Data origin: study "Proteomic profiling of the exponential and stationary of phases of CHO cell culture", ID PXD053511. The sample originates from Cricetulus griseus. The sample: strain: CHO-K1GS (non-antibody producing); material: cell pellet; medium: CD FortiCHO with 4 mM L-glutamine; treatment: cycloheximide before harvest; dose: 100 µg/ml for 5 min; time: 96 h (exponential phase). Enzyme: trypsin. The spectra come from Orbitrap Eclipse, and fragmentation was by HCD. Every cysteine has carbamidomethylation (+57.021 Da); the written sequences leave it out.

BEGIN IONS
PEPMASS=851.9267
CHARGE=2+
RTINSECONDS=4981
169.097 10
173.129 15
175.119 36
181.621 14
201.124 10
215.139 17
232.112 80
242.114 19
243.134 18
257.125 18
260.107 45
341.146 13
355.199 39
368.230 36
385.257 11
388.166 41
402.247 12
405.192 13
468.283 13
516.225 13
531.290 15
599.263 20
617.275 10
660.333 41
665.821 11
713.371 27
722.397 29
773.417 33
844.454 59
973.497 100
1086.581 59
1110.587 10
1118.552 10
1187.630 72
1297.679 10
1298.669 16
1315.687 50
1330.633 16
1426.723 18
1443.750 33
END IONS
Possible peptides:
1. CVQQTIEAIEENIR, probability 0.99
PTMs: only the fixed ones
Formula: C70H119N21O26S
Calculated mass: 1701.8356 Da
Explained intensity: 76%
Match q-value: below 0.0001
Species: Cricetulus griseus
Measured neutral mass: 1701.839 Da
Order not fixed by the main ion series: C1-V2, N12-I13
Annotation:
* 175.119 = y(1)
* 402.247 = y(3)
* 531.290 = y(4)
* 660.333 = y(5)
* 773.417 = y(6)
* 844.454 = y(7)
* 973.497 = y(8)
* 1086.581 = y(9)
* 1187.630 = y(10)
* 1315.687 = y(11)
* 1443.750 = y(12)
* 260.107 = b(2)
* 388.166 = b(3)
* 516.225 = b(4)
* 617.275 = b(5)
* 1297.679 = y(11)-H2O
* 1298.669 = y(11)-NH3
* 1426.723 = y(12)-NH3
* 713.371 = y(12)-H2O^2+
* 599.263 = b(5)-H2O
* 232.112 = a(2)
* 215.139 = TI internal
* 243.134 = IE internal
* 257.125 = QQ internal